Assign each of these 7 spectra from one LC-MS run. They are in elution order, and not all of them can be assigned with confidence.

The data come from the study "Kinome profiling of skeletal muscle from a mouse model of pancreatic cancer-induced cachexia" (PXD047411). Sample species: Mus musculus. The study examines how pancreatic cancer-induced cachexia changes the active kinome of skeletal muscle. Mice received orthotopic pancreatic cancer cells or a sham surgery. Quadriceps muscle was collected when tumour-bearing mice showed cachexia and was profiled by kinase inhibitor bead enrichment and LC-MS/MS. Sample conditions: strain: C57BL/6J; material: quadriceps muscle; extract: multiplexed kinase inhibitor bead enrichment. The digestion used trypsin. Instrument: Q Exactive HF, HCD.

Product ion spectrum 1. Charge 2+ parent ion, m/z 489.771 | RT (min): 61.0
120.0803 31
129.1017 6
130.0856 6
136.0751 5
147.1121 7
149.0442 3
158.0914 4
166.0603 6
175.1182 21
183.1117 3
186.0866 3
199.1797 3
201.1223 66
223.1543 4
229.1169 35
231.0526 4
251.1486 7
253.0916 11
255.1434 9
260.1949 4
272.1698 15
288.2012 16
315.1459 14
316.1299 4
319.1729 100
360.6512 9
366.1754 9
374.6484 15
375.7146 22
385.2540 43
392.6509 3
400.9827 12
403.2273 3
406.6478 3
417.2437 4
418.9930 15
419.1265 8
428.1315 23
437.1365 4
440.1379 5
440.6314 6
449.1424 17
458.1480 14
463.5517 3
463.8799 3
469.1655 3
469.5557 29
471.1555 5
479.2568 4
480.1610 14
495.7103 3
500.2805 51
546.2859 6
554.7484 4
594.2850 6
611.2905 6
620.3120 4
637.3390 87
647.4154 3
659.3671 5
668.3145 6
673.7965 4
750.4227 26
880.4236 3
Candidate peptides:
#1 DLIHDLPR - 0.99
Matched intensity: 60%; Backbone bonds with an ion: 6 of 7; Protein's organism: Mus musculus; Observed mass: 977.527 Da; Peptide ends: one end was not made by the enzyme; Order not fixed by the main ion series: D1-L2
Fragment assignments:
120.0803 31 ?
129.1017 6 ?
130.0856 6 ?
136.0751 5 ?
147.1121 7 ?
149.0442 3 ?
158.0914 4 y1-NH3
166.0603 6 ?
175.1182 21 y1
183.1117 3 ?
186.0866 3 ?
199.1797 3 ?
201.1223 66 a2
223.1543 4 int. IH-CO
229.1169 35 b2
231.0526 4 ?
251.1486 7 int. IH
253.0916 11 int. HD
255.1434 9 y2-NH3
260.1949 4 ?
272.1698 15 y2
288.2012 16 ?
315.1459 14 ?
316.1299 4 ?
319.1729 100 y5^2
360.6512 9 ?
366.1754 9 int. IHD
374.6484 15 ?
375.7146 22 y6^2
385.2540 43 y3
392.6509 3 ?
400.9827 12 ?
403.2273 3 ?
406.6478 3 ?
417.2437 4 ?
418.9930 15 ?
419.1265 8 ?
428.1315 23 ?
437.1365 4 ?
440.1379 5 ?
440.6314 6 ?
449.1424 17 ?
458.1480 14 ?
463.5517 3 ?
463.8799 3 ?
469.1655 3 ?
469.5557 29 ?
471.1555 5 ?
479.2568 4 b4
480.1610 14 ?
495.7103 3 ?
500.2805 51 y4
546.2859 6 ?
554.7484 4 ?
594.2850 6 b5
611.2905 6 ?
620.3120 4 y5-NH3
637.3390 87 y5
647.4154 3 ?
659.3671 5 ?
668.3145 6 ?
673.7965 4 ?
750.4227 26 y6
880.4236 3 ?

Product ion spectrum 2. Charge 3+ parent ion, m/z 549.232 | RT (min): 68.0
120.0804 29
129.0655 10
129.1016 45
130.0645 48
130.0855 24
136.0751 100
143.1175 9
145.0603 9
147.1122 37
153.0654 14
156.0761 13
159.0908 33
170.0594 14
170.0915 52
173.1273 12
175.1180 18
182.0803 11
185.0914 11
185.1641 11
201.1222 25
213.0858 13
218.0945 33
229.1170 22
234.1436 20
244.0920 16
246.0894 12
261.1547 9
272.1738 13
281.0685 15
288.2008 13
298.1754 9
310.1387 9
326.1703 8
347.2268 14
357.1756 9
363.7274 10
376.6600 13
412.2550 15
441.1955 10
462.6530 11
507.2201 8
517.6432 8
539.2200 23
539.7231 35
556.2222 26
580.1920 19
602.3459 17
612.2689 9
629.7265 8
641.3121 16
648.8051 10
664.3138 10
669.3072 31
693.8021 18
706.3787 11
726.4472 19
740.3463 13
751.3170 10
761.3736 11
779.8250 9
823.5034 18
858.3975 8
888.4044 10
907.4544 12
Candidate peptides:
#1 YNTPHDMFDVVAAK + a calcium ion in place of two protons (+37.947 Da) (site open) - 0.30
#2 something else - 0.70
Observed mass: 1644.674 Da
Fragment assignments:
120.0804 29 imm(F)
129.0655 10 ?
129.1016 45 y1-H2O
130.0645 48 ?
130.0855 24 y1-NH3
136.0751 100 imm(Y)
143.1175 9 ?
145.0603 9 ?
147.1122 37 y1
153.0654 14 ?
156.0761 13 ?
159.0908 33 ?
170.0594 14 ?
170.0915 52 ?
173.1273 12 ?
175.1180 18 ?
182.0803 11 ?
185.0914 11 ?
185.1641 11 ?
201.1222 25 y2-NH3
213.0858 13 ?
218.0945 33 ?
229.1170 22 ?
234.1436 20 ?
244.0920 16 ?
246.0894 12 ?
261.1547 9 ?
272.1738 13 ?
281.0685 15 ?
288.2008 13 ?
298.1754 9 ?
310.1387 9 ?
326.1703 8 ?
347.2268 14 ?
357.1756 9 ?
363.7274 10 ?
376.6600 13 ?
412.2550 15 ?
441.1955 10 ?
462.6530 11 ?
507.2201 8 ?
517.6432 8 ?
539.2200 23 ?
539.7231 35 ?
556.2222 26 ?
580.1920 19 b9^2
602.3459 17 y6
612.2689 9 ?
629.7265 8 b10^2
641.3121 16 ?
648.8051 10 ?
664.3138 10 ?
669.3072 31 ?
693.8021 18 ?
706.3787 11 ?
726.4472 19 ?
740.3463 13 ?
751.3170 10 ?
761.3736 11 ?
779.8250 9 ?
823.5034 18 ?
858.3975 8 ?
888.4044 10 ?
907.4544 12 ?

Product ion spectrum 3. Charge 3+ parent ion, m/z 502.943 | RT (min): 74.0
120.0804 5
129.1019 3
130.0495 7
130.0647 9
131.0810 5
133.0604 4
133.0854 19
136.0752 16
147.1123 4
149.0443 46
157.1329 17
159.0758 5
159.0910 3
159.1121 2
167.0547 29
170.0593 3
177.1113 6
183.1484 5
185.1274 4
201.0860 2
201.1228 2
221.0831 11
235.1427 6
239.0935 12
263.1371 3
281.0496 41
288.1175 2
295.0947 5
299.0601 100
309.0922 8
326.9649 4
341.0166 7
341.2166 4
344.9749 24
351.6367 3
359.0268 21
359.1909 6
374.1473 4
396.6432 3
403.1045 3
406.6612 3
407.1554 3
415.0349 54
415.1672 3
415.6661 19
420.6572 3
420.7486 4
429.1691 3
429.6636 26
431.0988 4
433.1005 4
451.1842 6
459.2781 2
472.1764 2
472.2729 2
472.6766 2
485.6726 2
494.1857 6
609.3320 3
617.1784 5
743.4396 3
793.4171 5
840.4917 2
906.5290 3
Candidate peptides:
#1 ALSAEEALIHLPDK - 0.60
#2 something else - 0.40
Observed mass: 1505.807 Da
Fragment assignments:
120.0804 5 ?
129.1019 3 y1-H2O
130.0495 7 ?
130.0647 9 ?
131.0810 5 ?
133.0604 4 ?
133.0854 19 ?
136.0752 16 ?
147.1123 4 y1
149.0443 46 ?
157.1329 17 a2
159.0758 5 ?
159.0910 3 ?
159.1121 2 ?
167.0547 29 ?
170.0593 3 ?
177.1113 6 ?
183.1484 5 ?
185.1274 4 b2
201.0860 2 ?
201.1228 2 ?
221.0831 11 ?
235.1427 6 ?
239.0935 12 ?
263.1371 3 ?
281.0496 41 ?
288.1175 2 ?
295.0947 5 ?
299.0601 100 ?
309.0922 8 ?
326.9649 4 ?
341.0166 7 ?
341.2166 4 ?
344.9749 24 ?
351.6367 3 ?
359.0268 21 ?
359.1909 6 y3
374.1473 4 ?
396.6432 3 ?
403.1045 3 ?
406.6612 3 ?
407.1554 3 ?
415.0349 54 ?
415.1672 3 ?
415.6661 19 ?
420.6572 3 ?
420.7486 4 ?
429.1691 3 ?
429.6636 26 ?
431.0988 4 ?
433.1005 4 ?
451.1842 6 ?
459.2781 2 ?
472.1764 2 ?
472.2729 2 y4
472.6766 2 ?
485.6726 2 ?
494.1857 6 ?
609.3320 3 y5
617.1784 5 ?
743.4396 3 ?
793.4171 5 ?
840.4917 2 ?
906.5290 3 y8

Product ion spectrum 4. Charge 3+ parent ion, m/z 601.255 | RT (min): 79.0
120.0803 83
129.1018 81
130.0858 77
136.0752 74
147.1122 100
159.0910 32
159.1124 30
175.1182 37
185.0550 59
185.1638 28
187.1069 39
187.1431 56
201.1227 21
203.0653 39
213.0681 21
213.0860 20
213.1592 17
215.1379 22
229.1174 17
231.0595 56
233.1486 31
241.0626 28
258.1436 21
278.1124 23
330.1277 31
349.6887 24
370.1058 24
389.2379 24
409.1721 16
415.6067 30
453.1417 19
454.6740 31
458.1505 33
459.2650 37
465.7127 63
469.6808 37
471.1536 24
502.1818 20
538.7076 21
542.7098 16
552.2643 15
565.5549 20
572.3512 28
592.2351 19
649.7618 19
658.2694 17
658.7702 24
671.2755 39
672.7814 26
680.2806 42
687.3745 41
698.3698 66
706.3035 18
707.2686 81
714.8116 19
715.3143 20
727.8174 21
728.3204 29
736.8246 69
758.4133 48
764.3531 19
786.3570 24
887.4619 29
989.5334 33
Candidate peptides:
#1 DDVLYETETPPDLEK with a calcium ion in place of two protons (+37.947 Da) (unlocalised) - 0.40
#2 something else - 0.60
Observed mass: 1800.743 Da
Fragment assignments:
120.0803 83 ?
129.1018 81 y1-H2O
130.0858 77 y1-NH3
136.0752 74 imm(Y)
147.1122 100 y1
159.0910 32 ?
159.1124 30 ?
175.1182 37 ?
185.0550 59 ?
185.1638 28 ?
187.1069 39 ?
187.1431 56 ?
201.1227 21 ?
203.0653 39 a2
213.0681 21 ?
213.0860 20 ?
213.1592 17 ?
215.1379 22 ?
229.1174 17 ?
231.0595 56 b2
233.1486 31 ?
241.0626 28 ?
258.1436 21 y2-H2O
278.1124 23 ?
330.1277 31 b3
349.6887 24 y6^2
370.1058 24 ?
389.2379 24 y3
409.1721 16 ?
415.6067 30 ?
453.1417 19 ?
454.6740 31 ?
458.1505 33 ?
459.2650 37 ?
465.7127 63 ?
469.6808 37 ?
471.1536 24 ?
502.1818 20 ?
538.7076 21 ?
542.7098 16 ?
552.2643 15 int. PPDLE
565.5549 20 ?
572.3512 28 ?
592.2351 19 ?
649.7618 19 ?
658.2694 17 ?
658.7702 24 ?
671.2755 39 y11-H2O^2
672.7814 26 ?
680.2806 42 y11^2
687.3745 41 ?
698.3698 66 y6
706.3035 18 ?
707.2686 81 ?
714.8116 19 ?
715.3143 20 ?
727.8174 21 y12-H2O^2
728.3204 29 y12-H2O^2+i
736.8246 69 y12^2
758.4133 48 ?
764.3531 19 ?
786.3570 24 y13^2
887.4619 29 ?
989.5334 33 ?

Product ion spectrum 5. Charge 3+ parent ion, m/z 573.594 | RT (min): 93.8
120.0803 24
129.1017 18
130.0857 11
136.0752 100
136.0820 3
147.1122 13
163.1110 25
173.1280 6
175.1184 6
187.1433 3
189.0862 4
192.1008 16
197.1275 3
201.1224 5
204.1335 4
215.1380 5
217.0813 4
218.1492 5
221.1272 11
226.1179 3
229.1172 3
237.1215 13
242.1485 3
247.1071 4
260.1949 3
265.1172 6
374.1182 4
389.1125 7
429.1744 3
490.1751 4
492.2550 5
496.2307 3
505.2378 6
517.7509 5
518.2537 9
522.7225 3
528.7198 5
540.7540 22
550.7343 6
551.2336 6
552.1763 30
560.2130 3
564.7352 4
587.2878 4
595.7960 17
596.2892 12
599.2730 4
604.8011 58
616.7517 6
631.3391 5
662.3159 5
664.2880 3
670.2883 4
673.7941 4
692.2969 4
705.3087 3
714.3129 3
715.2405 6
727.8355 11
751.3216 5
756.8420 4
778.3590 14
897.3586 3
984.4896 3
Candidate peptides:
#1 YTMDPELPQFIQAK, carrying a calcium ion in place of two protons (+37.947 Da) at an undetermined site - 0.40
#2 something else - 0.60
Observed mass: 1717.760 Da
Fragment assignments:
120.0803 24 imm(F)
129.1017 18 y1-H2O
130.0857 11 y1-NH3
136.0752 100 imm(Y)
136.0820 3 ?
147.1122 13 y1
163.1110 25 ?
173.1280 6 ?
175.1184 6 ?
187.1433 3 ?
189.0862 4 ?
192.1008 16 ?
197.1275 3 ?
201.1224 5 y2-NH3
204.1335 4 ?
215.1380 5 ?
217.0813 4 ?
218.1492 5 y2
221.1272 11 ?
226.1179 3 int. PQ
229.1172 3 ?
237.1215 13 a2
242.1485 3 int. IQ
247.1071 4 b2-H2O
260.1949 3 ?
265.1172 6 b2
374.1182 4 ?
389.1125 7 ?
429.1744 3 ?
490.1751 4 ?
492.2550 5 ?
496.2307 3 ?
505.2378 6 ?
517.7509 5 ?
518.2537 9 ?
522.7225 3 ?
528.7198 5 ?
540.7540 22 ?
550.7343 6 ?
551.2336 6 ?
552.1763 30 ?
560.2130 3 ?
564.7352 4 ?
587.2878 4 ?
595.7960 17 y10-H2O^2
596.2892 12 y10-NH3^2
599.2730 4 ?
604.8011 58 y10^2
616.7517 6 ?
631.3391 5 ?
662.3159 5 y11^2
664.2880 3 ?
670.2883 4 ?
673.7941 4 ?
692.2969 4 ?
705.3087 3 ?
714.3129 3 ?
715.2405 6 ?
727.8355 11 y12^2
751.3216 5 ?
756.8420 4 ?
778.3590 14 y13^2
897.3586 3 ?
984.4896 3 ?

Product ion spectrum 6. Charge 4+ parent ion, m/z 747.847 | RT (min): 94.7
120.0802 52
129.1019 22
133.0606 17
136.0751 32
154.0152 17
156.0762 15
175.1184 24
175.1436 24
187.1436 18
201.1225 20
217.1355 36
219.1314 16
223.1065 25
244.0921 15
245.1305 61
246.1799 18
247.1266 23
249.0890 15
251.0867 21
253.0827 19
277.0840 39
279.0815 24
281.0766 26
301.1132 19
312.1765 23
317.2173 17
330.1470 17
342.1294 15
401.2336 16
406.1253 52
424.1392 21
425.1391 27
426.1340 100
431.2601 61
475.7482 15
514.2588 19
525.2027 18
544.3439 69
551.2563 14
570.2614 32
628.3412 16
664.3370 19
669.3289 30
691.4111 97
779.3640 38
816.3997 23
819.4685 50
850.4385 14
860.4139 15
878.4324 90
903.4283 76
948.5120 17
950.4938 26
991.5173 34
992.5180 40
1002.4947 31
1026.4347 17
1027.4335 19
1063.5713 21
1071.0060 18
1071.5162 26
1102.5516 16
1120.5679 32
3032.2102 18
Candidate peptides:
#1 M(ox)EEPMTIPDKPNSEEEIVSFVEEHR - 0.90
Matched intensity: 25%; Backbone bonds with an ion: 10 of 24; Protein's organism: Mus musculus; Observed mass: 2987.359 Da; Peptide ends: one end was not made by the enzyme; Order not fixed by the main ion series: M1-E2, P4-I7, P8-I17
Fragment assignments:
120.0802 52 imm(F)
129.1019 22 ?
133.0606 17 ?
136.0751 32 ?
154.0152 17 ?
156.0762 15 ?
175.1184 24 y1
175.1436 24 ?
187.1436 18 ?
201.1225 20 ?
217.1355 36 ?
219.1314 16 ?
223.1065 25 ?
244.0921 15 ?
245.1305 61 ?
246.1799 18 ?
247.1266 23 ?
249.0890 15 a2
251.0867 21 ?
253.0827 19 ?
277.0840 39 b2
279.0815 24 ?
281.0766 26 ?
301.1132 19 ?
312.1765 23 y2
317.2173 17 ?
330.1470 17 int. PMT
342.1294 15 b3-CH4SO
401.2336 16 ?
406.1253 52 b3
424.1392 21 ?
425.1391 27 ?
426.1340 100 ?
431.2601 61 ?
475.7482 15 ?
514.2588 19 ?
525.2027 18 ?
544.3439 69 ?
551.2563 14 ?
570.2614 32 y4
628.3412 16 ?
664.3370 19 ?
669.3289 30 y5
691.4111 97 ?
779.3640 38 ?
816.3997 23 y6
819.4685 50 ?
850.4385 14 ?
860.4139 15 ?
878.4324 90 ?
903.4283 76 y7
948.5120 17 ?
950.4938 26 ?
991.5173 34 ?
992.5180 40 ?
1002.4947 31 y8
1026.4347 17 ?
1027.4335 19 ?
1063.5713 21 ?
1071.0060 18 y18^2
1071.5162 26 y18^2+i
1102.5516 16 ?
1120.5679 32 ?
3032.2102 18 ?

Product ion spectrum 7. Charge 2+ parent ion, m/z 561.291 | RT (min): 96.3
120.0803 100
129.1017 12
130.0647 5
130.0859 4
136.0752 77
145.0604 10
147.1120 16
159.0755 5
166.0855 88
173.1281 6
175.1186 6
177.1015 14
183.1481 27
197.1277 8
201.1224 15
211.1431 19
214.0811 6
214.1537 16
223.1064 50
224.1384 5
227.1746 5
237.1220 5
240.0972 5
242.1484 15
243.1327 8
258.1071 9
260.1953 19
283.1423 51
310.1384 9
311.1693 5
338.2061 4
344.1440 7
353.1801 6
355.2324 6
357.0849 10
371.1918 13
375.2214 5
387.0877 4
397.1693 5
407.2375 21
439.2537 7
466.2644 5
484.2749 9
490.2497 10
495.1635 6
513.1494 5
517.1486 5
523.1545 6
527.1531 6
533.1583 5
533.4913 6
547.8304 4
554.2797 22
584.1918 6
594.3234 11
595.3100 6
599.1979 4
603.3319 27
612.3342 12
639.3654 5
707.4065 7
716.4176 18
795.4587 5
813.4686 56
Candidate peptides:
#1 QIIEQLSSGF - 0.99
Matched intensity: 39%; Backbone bonds with an ion: 8 of 9; Observed mass: 1120.567 Da; Peptide ends: one end was not made by the enzyme; Order not fixed by the main ion series: Q1-I2
Fragment assignments:
120.0803 100 imm(F)
129.1017 12 ?
130.0647 5 ?
130.0859 4 ?
136.0752 77 ?
145.0604 10 ?
147.1120 16 ?
159.0755 5 ?
166.0855 88 y1
173.1281 6 ?
175.1186 6 ?
177.1015 14 ?
183.1481 27 ?
197.1277 8 ?
201.1224 15 ?
211.1431 19 ?
214.0811 6 ?
214.1537 16 a2
223.1064 50 y2
224.1384 5 b2-H2O
227.1746 5 ?
237.1220 5 ?
240.0972 5 ?
242.1484 15 b2
243.1327 8 ?
258.1071 9 ?
260.1953 19 ?
283.1423 51 ?
310.1384 9 y3
311.1693 5 ?
338.2061 4 b3-NH3
344.1440 7 ?
353.1801 6 int. IEQ-H2O
355.2324 6 b3
357.0849 10 ?
371.1918 13 int. IEQ
375.2214 5 ?
387.0877 4 ?
397.1693 5 y4
407.2375 21 ?
439.2537 7 ?
466.2644 5 b4-H2O
484.2749 9 b4
490.2497 10 ?
495.1635 6 ?
513.1494 5 ?
517.1486 5 ?
523.1545 6 ?
527.1531 6 ?
533.1583 5 ?
533.4913 6 ?
547.8304 4 ?
554.2797 22 ?
584.1918 6 ?
594.3234 11 b5-H2O
595.3100 6 b5-NH3
599.1979 4 ?
603.3319 27 ?
612.3342 12 b5
639.3654 5 ?
707.4065 7 b6-H2O
716.4176 18 ?
795.4587 5 ?
813.4686 56 ?